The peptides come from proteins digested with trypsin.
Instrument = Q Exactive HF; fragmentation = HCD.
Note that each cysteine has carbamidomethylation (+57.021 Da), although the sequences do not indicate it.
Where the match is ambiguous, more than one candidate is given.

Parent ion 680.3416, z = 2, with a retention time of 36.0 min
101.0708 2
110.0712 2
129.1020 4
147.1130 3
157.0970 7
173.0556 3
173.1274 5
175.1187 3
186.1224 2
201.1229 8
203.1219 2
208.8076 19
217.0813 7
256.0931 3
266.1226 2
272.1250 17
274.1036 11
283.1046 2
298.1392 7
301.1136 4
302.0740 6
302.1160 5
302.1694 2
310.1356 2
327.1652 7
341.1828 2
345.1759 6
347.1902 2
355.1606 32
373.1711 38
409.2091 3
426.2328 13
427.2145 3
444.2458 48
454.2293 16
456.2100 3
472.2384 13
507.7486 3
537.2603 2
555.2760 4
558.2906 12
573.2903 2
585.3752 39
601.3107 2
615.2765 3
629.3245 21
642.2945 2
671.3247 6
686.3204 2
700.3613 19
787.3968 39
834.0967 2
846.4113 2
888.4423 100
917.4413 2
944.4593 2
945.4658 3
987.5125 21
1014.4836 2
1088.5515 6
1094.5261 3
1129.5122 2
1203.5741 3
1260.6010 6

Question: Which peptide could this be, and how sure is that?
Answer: VGDTVTSAANPAEK
Confidence: near certain
Competing matches: none in contention

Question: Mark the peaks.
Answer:
* 888.4423 = y9
* 444.2458 = y4
* 787.3968 = y8
* 373.1711 = b4
* 355.1606 = b4-H2O
* 987.5125 = y10
* 629.3245 = y6
* 700.3613 = y7
* 272.1250 = b3
* 454.2293 = b5-H2O
* 426.2328 = y4-H2O
* 472.2384 = b5
* 558.2906 = y5
* 274.1036 = int(GDT)
* 201.1229 = int(TV)
* 157.0970 = b2
* 217.0813 = int(DT)
* 298.1392 = int(PAE)
* 671.3247 = p-H2O^2+
* 345.1759 = a4
* 1088.5515 = y11
* 1260.6010 = y13
* 173.1274 = int(TV-CO)
* 555.2760 = b6-H2O
* 129.1020 = a2
* 256.0931 = int(GDT-H2O)
* 147.1130 = y1
* 1203.5741 = y12
* 427.2145 = y4-NH3
* 173.0556 = int(GD)
* 573.2903 = b6
* 302.1694 = int(TVT)
* 347.1902 = y3

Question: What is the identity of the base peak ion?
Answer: The peak at m/z 888.4423 is the ion y9, which here means the last 9 residues (TSAANPAEK), charge 1+.

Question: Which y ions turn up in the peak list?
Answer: y1, y3, y4, y5, y6, y7, y8, y9, y10, y11, y12 and y13.

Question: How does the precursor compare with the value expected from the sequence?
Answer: Against the calculated m/z of 680.3412, the error is +0.6 ppm.

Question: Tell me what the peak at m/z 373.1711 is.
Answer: The ion b4 gives the peak at m/z 373.1711; it corresponds to the first 4 residues (VGDT), charge 1+.